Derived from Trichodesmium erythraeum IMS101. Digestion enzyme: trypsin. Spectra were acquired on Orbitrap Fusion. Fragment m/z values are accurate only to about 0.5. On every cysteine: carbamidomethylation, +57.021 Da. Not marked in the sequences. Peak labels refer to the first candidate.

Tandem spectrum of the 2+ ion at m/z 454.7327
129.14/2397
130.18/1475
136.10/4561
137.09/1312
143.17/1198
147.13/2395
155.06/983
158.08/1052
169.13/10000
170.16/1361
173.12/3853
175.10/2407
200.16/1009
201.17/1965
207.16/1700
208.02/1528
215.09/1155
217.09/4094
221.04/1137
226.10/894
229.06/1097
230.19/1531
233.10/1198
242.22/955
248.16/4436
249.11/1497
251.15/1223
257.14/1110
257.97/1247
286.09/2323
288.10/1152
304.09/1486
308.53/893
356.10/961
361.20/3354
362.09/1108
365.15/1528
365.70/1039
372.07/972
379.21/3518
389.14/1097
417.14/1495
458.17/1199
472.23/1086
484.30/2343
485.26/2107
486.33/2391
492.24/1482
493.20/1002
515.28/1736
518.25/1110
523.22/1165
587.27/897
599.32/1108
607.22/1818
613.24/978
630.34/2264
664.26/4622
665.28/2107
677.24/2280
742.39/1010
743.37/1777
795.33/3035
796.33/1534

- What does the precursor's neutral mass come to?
  907.451 Da, obtained as 2 × (m/z − 1.00728).

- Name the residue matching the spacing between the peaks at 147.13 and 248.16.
  Spacing 101.03 -> threonine (T), residue mass 101.05.

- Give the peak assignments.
  y1 +K at 147.13 | y2 +T at 248.16 | y3 +M at 379.21 | y4 +L at 492.24 | y5 +D at 607.22 | y6 +G at 664.26 | y7 +M at 795.33 | b4 at 417.14 | y3-H2O at 361.20 | a2 at 217.09 | y3-H2O+i at 362.09 | y6+i at 665.28 | y7+i at 796.33

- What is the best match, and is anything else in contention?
    LMGDLMTK, probability 0.99

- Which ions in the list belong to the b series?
  b4.